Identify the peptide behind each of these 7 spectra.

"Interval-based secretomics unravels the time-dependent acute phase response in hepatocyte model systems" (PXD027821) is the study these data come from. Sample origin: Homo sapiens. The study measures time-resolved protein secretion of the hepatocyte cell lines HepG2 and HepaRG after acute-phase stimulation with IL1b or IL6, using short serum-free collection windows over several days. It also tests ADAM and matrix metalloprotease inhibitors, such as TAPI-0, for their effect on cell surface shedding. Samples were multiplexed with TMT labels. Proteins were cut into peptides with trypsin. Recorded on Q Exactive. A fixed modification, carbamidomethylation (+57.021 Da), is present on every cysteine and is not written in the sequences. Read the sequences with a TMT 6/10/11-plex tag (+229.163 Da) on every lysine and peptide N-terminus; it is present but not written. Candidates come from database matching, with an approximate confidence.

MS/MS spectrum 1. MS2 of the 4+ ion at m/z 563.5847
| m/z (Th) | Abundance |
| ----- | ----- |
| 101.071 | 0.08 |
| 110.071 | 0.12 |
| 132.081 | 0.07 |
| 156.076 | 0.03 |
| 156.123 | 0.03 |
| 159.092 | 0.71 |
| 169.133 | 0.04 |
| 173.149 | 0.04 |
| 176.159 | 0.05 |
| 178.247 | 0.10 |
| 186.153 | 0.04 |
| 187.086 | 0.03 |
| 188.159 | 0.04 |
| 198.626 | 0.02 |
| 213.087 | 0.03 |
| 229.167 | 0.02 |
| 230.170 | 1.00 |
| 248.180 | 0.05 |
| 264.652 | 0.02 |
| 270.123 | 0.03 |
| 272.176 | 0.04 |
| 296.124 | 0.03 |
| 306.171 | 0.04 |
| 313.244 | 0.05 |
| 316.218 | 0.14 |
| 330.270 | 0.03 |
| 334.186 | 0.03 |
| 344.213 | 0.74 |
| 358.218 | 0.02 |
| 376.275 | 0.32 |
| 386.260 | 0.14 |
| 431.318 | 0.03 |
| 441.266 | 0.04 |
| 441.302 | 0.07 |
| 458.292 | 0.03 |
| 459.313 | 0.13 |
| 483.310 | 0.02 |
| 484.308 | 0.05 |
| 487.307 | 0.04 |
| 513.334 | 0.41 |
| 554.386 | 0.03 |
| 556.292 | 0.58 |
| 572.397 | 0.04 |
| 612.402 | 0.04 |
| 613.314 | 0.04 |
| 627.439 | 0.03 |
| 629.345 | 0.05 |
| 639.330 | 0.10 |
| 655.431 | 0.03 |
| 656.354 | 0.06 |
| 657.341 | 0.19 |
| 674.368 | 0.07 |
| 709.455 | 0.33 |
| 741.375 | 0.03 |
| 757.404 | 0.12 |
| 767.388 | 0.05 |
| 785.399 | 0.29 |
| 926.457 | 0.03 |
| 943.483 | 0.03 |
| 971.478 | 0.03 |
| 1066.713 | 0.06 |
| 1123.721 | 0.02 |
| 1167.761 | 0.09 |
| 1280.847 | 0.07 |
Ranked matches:
- NPDTQWITKPVHK (0.99)
Chemical formula: C95[13C]12H170N23[15N]3O26
Precursor mass error: +0.2 ppm
Protein's organism: Homo sapiens
Precursor neutral mass: 2250.310 Da
Order not shown by the fragments: none
Assigned peaks: Q immonium at 101.071 | H immonium at 110.071 | W immonium at 159.092 | internal PD at 213.087 | cleaved tag at 230.170 | a(1) at 316.218 | internal PVH at 334.186 | b(1) at 344.213 | y(1) at 376.275 | internal TK-CO at 431.318 | b(2) at 441.266 | internal TK-H2O at 441.302 | internal TK at 459.313 | y(2) at 513.334 | internal KPV at 554.386 | b(3) at 556.292 | internal ITK at 572.397 | y(3) at 612.402 | a(4) at 629.345 | b(4)-H2O at 639.330 | internal TKPV at 655.431 | b(4) at 657.341 | y(4) at 709.455 | a(5) at 757.404 | b(5)-H2O at 767.388 | b(5) at 785.399 | a(6) at 943.483 | b(6) at 971.478 | y(5) at 1066.713 | y(6) at 1167.761 | y(7) at 1280.847

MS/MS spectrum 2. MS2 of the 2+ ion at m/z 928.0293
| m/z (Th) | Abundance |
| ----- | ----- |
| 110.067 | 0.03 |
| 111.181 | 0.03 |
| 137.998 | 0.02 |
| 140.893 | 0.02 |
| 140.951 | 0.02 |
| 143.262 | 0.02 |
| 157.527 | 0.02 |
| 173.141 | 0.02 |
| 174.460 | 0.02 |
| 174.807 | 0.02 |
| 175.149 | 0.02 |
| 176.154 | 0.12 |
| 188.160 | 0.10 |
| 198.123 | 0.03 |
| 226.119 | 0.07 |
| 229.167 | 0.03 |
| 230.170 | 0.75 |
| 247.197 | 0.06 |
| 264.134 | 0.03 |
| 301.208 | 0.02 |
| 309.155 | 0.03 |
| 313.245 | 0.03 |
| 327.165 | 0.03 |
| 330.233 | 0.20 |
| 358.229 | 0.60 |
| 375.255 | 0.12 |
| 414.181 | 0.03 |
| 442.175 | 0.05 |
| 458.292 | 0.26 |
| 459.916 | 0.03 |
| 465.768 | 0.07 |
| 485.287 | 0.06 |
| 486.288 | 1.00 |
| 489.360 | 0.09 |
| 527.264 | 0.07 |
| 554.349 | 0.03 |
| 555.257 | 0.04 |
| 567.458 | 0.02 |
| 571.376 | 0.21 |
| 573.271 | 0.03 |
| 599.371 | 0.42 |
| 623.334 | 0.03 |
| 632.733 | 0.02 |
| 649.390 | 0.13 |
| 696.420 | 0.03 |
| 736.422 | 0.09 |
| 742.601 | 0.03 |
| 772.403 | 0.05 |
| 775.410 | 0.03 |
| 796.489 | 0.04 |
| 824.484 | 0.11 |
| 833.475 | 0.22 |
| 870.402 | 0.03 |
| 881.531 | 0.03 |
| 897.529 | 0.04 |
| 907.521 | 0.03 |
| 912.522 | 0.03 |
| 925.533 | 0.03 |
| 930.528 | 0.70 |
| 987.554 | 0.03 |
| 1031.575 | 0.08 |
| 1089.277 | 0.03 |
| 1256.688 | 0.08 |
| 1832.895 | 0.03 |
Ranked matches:
- QQLPQTPPSCLK (0.99)
Chemical formula: C76[13C]8H141N19[15N]2O23S
Precursor mass error: +0.1 ppm
Protein's organism: Homo sapiens
Precursor neutral mass: 1854.044 Da
Order not shown by the fragments: L11-K12
Assigned peaks: internal PQ-CO at 198.123 | internal PQ at 226.119 | cleaved tag at 230.170 | internal PQT-H2O at 309.155 | internal PQT at 327.165 | a(1) at 330.233 | b(1) at 358.229 | internal PPSC at 442.175 | a(2) at 458.292 | y(6)^2 at 465.768 | b(2) at 486.288 | y(2) at 489.360 | internal PPSCL at 555.257 | a(3) at 571.376 | b(3) at 599.371 | y(3) at 649.390 | b(4) at 696.420 | y(4) at 736.422 | a(5) at 796.489 | b(5) at 824.484 | y(5) at 833.475 | b(6)-H2O at 907.521 | y(6)-H2O at 912.522 | b(6) at 925.533 | y(6) at 930.528 | y(7) at 1031.575 | y(9) at 1256.688

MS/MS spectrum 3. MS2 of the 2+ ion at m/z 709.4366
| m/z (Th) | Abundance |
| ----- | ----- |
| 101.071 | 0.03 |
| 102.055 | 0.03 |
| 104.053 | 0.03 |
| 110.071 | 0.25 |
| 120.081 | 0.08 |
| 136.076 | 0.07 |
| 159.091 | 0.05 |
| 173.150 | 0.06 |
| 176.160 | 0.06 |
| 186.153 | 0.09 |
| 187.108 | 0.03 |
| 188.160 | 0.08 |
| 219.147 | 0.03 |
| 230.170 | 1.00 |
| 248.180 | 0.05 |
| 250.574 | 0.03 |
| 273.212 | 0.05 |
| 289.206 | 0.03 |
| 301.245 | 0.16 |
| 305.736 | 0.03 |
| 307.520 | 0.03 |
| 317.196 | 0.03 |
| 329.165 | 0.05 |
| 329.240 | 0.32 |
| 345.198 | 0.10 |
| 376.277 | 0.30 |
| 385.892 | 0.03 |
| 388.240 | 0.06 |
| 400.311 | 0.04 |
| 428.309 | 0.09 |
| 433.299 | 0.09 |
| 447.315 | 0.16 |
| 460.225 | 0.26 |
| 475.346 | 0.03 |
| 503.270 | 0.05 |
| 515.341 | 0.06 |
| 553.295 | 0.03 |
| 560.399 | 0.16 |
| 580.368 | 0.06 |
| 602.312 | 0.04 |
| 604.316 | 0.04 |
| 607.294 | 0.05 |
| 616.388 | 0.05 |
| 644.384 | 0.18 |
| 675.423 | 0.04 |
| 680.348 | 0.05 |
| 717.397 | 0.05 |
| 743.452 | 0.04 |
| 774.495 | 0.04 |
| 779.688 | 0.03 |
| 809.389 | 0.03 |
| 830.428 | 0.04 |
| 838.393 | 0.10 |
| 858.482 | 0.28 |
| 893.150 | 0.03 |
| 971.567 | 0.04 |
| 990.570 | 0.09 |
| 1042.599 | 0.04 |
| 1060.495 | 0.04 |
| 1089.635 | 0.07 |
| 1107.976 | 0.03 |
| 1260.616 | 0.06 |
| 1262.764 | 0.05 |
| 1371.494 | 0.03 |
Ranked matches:
- VVSEVDIAK (0.99)
Chemical formula: C58[13C]8H114N12[15N]2O19
Precursor mass error: -0.5 ppm
Protein's organism: Homo sapiens
Precursor neutral mass: 1416.859 Da
Order not shown by the fragments: none
Assigned peaks: E immonium at 102.055 | cleaved tag at 230.170 | a(1) at 301.245 | b(1) at 329.240 | y(1) at 376.277 | a(2) at 400.311 | b(2) at 428.309 | y(2) at 447.315 | b(3) at 515.341 | y(3) at 560.399 | a(4) at 616.388 | b(4) at 644.384 | y(4) at 675.423 | b(5) at 743.452 | y(5) at 774.495 | b(6) at 858.482 | b(7) at 971.567 | y(7) at 990.570 | b(8) at 1042.599 | y(8) at 1089.635

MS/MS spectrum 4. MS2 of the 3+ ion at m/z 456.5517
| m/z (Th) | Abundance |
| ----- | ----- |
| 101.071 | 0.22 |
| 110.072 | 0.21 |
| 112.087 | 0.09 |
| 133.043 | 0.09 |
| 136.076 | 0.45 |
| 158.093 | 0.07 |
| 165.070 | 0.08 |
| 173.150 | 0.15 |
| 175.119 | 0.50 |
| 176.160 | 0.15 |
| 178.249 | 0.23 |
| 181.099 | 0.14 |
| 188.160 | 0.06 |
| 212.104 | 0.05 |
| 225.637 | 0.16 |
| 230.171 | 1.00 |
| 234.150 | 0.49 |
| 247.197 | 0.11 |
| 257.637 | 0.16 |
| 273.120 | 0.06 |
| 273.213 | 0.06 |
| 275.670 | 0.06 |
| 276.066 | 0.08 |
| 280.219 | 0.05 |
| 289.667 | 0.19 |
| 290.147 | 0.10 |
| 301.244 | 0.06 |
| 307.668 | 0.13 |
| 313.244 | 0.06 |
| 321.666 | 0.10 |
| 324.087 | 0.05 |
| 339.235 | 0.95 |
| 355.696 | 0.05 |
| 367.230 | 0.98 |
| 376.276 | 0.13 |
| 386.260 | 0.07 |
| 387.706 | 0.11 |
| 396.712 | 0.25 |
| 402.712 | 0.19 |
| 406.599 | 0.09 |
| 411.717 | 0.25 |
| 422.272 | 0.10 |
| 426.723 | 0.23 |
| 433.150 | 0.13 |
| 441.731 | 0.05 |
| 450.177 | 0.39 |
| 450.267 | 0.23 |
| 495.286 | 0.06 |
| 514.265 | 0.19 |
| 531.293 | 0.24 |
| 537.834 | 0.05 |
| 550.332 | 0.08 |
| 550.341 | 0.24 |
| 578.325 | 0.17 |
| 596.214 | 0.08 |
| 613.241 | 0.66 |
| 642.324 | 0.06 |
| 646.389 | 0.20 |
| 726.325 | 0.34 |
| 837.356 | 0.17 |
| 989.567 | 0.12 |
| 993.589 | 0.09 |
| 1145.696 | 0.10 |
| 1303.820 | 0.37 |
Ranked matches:
- HM[+15.9949]QLYCDR (0.99)
Chemical formula: C54[13C]4H91N16[15N]O17S2
Precursor mass error: +0.6 ppm
Protein's organism: Homo sapiens
Precursor neutral mass: 1366.633 Da
Order not shown by the fragments: none
Assigned peaks: Q immonium at 101.071 | H immonium at 110.072 | R-NH3 immonium at 112.087 | C(cam) immonium at 133.043 | Y immonium at 136.076 | y(1)-NH3 at 158.093 | y(1) at 175.119 | cleaved tag at 230.171 | b(2)^2 at 257.637 | y(2)-NH3 at 273.120 | internal CD at 276.066 | y(2) at 290.147 | b(3)^2 at 321.666 | a(1) at 339.235 | b(1) at 367.230 | y(3)-NH3 at 433.150 | y(3) at 450.177 | b(2)-CH4SO at 450.267 | b(2) at 514.265 | b(3)-CH4SO at 578.325 | y(4)-NH3 at 596.214 | y(4) at 613.241 | b(3) at 642.324 | y(5) at 726.325 | y(6)-NH3 at 837.356

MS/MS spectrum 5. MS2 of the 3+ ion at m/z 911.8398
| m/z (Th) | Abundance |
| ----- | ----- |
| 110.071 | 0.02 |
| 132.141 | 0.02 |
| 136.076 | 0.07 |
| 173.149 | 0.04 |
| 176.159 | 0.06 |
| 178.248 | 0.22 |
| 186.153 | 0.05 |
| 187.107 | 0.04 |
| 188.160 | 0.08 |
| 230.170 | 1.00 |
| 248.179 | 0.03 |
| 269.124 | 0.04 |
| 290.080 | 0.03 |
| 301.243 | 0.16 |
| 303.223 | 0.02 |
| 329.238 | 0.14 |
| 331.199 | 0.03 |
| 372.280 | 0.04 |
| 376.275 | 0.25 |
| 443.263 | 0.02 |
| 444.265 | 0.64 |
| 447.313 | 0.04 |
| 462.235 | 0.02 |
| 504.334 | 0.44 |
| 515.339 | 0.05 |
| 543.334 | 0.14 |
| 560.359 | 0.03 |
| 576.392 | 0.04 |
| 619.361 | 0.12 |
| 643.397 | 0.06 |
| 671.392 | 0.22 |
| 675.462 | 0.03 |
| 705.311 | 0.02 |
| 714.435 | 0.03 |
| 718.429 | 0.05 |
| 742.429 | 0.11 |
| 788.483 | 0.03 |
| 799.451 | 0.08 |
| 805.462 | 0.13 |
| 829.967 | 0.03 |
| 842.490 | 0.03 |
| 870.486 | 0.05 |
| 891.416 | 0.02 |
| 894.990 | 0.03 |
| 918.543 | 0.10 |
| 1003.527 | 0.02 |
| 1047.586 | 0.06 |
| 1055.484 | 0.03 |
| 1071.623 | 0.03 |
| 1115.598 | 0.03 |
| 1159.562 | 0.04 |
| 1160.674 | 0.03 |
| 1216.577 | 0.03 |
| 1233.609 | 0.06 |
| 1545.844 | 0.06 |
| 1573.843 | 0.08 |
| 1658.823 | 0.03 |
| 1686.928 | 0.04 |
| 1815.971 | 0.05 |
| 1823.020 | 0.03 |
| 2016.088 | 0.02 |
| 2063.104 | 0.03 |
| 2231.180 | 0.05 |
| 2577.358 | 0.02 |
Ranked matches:
- VDVQAGACEGKLELSVDGAK (0.99)
Chemical formula: C109[13C]12H204N27[15N]3O38S
Precursor mass error: -0.4 ppm
Precursor neutral mass: 2732.498 Da
Order not shown by the fragments: C8-E9
Assigned peaks: internal SV at 187.107 | cleaved tag at 230.170 | internal CE at 290.080 | a(1) at 301.243 | b(1) at 329.238 | y(1) at 376.275 | b(2) at 444.265 | y(2) at 447.313 | y(3) at 504.334 | a(3) at 515.339 | b(3) at 543.334 | y(4) at 619.361 | a(4) at 643.397 | b(4) at 671.392 | a(5) at 714.435 | y(5) at 718.429 | b(5) at 742.429 | b(6) at 799.451 | y(6) at 805.462 | a(7) at 842.490 | b(7) at 870.486 | y(7) at 918.543 | y(8) at 1047.586 | b(17)^2 at 1115.598 | b(9) at 1159.562 | y(9) at 1160.674 | b(10) at 1216.577 | a(11) at 1545.844 | b(11) at 1573.843 | b(12) at 1686.928 | b(13) at 1815.971 | b(15) at 2016.088 | y(16) at 2063.104

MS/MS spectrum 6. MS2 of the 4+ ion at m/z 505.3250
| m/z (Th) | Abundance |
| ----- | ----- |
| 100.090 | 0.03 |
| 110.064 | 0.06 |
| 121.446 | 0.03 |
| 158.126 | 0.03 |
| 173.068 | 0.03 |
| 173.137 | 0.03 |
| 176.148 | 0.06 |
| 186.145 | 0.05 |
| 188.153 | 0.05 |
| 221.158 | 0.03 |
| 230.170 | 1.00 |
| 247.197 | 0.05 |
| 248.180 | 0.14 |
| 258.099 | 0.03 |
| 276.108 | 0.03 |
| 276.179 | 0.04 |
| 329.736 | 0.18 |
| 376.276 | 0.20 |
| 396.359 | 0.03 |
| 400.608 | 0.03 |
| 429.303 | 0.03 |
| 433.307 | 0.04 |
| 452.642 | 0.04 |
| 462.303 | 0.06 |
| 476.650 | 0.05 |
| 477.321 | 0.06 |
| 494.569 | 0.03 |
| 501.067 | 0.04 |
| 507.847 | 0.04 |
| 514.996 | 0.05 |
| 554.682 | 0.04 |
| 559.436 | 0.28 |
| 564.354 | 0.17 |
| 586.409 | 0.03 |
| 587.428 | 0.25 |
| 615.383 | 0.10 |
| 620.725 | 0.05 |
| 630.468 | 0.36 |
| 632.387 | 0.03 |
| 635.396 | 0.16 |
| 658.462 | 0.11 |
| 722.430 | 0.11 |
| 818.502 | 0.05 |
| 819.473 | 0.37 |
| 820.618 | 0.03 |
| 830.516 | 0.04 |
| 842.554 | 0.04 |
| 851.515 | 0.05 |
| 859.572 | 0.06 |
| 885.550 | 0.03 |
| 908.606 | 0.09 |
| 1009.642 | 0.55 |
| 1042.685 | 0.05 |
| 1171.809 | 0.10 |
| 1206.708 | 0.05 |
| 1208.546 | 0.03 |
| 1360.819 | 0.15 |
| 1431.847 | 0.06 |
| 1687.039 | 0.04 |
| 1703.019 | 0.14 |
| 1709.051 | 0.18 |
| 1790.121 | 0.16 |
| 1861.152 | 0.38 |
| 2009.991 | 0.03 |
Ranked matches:
- KAPSKPSASTK (0.99)
Chemical formula: C79[13C]16H164N18[15N]4O24
Precursor mass error: +0.1 ppm
Protein's organism: Homo sapiens
Precursor neutral mass: 2017.271 Da
Order not shown by the fragments: none
Assigned peaks: cleaved tag at 230.170 | b(2)^2 at 329.736 | y(1) at 376.276 | b(5)^3 at 400.608 | y(2) at 477.321 | prec-NH3^4 at 501.067 | a(1) at 559.436 | y(3) at 564.354 | b(1) at 587.428 | a(2) at 630.468 | y(8)^2 at 632.387 | y(4) at 635.396 | b(2) at 658.462 | y(5) at 722.430 | y(6) at 819.473 | b(4) at 842.554 | prec^2 at 1009.642 | y(9) at 1360.819 | y(10) at 1431.847

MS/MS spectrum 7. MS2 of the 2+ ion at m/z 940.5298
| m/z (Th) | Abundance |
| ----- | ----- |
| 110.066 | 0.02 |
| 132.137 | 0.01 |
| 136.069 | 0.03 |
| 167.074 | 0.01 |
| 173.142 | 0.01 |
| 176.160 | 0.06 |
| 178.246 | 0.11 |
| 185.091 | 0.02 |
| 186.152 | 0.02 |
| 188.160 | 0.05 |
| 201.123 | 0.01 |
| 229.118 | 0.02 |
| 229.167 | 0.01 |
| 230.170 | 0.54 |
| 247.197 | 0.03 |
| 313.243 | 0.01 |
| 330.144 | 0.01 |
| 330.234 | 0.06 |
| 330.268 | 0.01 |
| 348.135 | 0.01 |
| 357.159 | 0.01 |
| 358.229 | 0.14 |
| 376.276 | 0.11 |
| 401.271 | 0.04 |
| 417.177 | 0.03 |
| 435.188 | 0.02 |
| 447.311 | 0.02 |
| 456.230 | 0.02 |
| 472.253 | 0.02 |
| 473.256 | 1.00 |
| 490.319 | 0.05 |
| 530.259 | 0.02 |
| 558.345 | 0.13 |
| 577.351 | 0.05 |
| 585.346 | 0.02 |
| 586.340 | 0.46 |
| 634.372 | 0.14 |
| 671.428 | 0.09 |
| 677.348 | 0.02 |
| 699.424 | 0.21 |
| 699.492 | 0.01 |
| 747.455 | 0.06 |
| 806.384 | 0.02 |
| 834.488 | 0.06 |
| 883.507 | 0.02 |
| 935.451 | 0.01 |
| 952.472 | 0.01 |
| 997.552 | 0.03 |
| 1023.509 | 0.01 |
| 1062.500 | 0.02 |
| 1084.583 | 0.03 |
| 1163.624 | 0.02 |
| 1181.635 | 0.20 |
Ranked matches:
- QDLIPSYSLGSNK (0.99)
Chemical formula: C78[13C]8H140N18[15N]2O26
Precursor mass error: -0.3 ppm
Protein's organism: Homo sapiens
Precursor neutral mass: 1879.045 Da
Order not shown by the fragments: none
Assigned peaks: internal PS at 185.091 | internal SL at 201.123 | internal DL at 229.118 | cleaved tag at 230.170 | a(1) at 330.234 | b(1) at 358.229 | y(1) at 376.276 | internal PSYS at 435.188 | b(2)-NH3 at 456.230 | b(2) at 473.256 | y(2) at 490.319 | a(3) at 558.345 | y(3) at 577.351 | b(3) at 586.340 | y(4) at 634.372 | a(4) at 671.428 | b(4) at 699.424 | y(5) at 747.455 | y(6) at 834.488 | b(6) at 883.507 | y(7) at 997.552 | y(8) at 1084.583 | y(9)-H2O at 1163.624 | y(9) at 1181.635